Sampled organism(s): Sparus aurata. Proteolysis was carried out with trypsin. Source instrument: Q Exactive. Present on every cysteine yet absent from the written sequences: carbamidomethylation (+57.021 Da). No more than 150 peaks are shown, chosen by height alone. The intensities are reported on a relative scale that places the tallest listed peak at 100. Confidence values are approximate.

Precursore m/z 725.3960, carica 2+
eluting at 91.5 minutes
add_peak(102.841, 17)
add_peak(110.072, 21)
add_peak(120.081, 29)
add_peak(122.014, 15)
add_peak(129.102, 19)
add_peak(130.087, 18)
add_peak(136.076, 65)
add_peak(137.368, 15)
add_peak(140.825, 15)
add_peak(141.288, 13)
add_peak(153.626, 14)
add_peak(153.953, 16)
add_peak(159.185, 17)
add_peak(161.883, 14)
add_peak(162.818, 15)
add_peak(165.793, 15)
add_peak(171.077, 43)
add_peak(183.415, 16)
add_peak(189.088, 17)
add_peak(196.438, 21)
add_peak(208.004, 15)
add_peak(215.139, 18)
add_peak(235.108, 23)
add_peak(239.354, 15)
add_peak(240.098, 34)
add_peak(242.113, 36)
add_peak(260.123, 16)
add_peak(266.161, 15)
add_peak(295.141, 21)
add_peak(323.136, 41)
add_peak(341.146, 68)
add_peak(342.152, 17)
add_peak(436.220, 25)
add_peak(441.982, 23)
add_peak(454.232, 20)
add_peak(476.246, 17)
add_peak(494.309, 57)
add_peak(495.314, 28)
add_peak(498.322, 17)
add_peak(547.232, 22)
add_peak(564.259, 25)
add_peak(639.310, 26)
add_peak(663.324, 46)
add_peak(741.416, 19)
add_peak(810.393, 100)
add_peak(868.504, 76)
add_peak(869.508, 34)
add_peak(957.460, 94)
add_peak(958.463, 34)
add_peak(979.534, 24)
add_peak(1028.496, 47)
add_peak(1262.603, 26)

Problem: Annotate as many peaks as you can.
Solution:
  868.504 y8
  341.146 b3
  494.309 y4
  323.136 b3-18
  869.508 y8 13C
  240.098 b2
  120.081 imm(F)
  495.314 y4 13C
  639.310 b6
  436.220 b4-18
  979.534 y9-17
  110.072 imm(H)
  454.232 b4
  129.102 y1-18
  130.087 y1-17
  342.152 b3 13C
  266.161 y2-18

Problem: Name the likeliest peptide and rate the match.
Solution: [Gln->pyro-Glu]-QQTLQGVAFPLHK
Match probability: 99%
Could also be: none in contention

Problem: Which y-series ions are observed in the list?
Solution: y4 and y8.

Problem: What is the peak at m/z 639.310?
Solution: The signal at m/z 639.310 is annotated b6: the first 6 residues (QQTLQG), charge 1+.

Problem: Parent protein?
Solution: Twinfilin-1 (TWF1, A0A671YCK4), residues 173 to 185.

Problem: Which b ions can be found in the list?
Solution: b2, b3, b4 and b6.